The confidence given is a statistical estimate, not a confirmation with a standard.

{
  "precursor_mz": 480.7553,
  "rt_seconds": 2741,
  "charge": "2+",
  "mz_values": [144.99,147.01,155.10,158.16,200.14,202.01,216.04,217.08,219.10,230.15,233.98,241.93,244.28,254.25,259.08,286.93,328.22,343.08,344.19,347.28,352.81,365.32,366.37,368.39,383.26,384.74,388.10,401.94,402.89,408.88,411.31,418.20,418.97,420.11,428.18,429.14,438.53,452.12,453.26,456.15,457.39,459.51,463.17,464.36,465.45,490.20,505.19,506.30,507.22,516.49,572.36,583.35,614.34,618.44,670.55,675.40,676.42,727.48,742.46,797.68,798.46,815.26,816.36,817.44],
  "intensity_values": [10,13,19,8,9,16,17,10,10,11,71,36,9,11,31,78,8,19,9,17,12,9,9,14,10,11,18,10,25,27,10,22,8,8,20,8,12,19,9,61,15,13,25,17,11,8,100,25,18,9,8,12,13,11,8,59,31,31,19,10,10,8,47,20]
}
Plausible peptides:
1. SGD[Dehydrated]TLSAISK 0.60
2. SGDT[Dehydrated]LSAISK 0.25
The peaks do not settle the modification site.
Source protein: Potassium binding protein Kbp (kbp, P0ADE6)
Labelled peaks (top candidate): 144.99 b2 | 147.01 y1 | 216.04 y2-H2O | 233.98 y2 | 241.93 b3 | 343.08 b4 | 347.28 y3 | 408.88 y8++ | 418.20 y4 | 456.15 b5 | 505.19 y5 | 506.30 y5 isotope | 618.44 y6 | 816.36 y8 | 817.44 y8 isotope

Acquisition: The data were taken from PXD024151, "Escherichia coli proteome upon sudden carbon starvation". The sample is from Escherichia coli. Conditions of this sample: material: cells. Cleavage enzyme: trypsin. These are CID spectra acquired on LTQ Orbitrap Elite. MS2 resolution: low (0.5 m/z tolerance).